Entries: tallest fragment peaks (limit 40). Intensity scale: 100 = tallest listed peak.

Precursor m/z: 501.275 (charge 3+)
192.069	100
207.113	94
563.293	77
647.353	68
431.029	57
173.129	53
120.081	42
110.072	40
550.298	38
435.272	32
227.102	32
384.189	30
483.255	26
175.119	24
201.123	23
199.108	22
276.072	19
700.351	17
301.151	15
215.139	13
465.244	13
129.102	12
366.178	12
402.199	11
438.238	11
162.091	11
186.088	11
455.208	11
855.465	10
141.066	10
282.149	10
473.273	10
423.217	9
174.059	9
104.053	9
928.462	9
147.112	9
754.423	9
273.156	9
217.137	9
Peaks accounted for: y_1 +R 175.119, y_3 +LF 435.272, y_4 +D 550.298, y_5 +P 647.353, b_2 +AN 186.088, b_7 754.423, b_8 +T 855.465, b_3-NH3 282.149, imm(F) 120.081
Proposed peptide: ANIRIEGTPDLFR (high)
Modifications: none; Formula: C66H108N20O20; Share of listed intensity explained: 24%; Protein match: GMP synthase [glutamine-hydrolyzing] (guaA, P29727); Organism: Bacillus subtilis; Neutral mass: 1500.803 Da

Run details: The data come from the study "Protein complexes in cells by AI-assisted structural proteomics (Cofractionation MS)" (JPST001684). Origin (species): Bacillus subtilis subsp. subtilis str. 168. For digestion, trypsin was used. The instrument used was Q Exactive.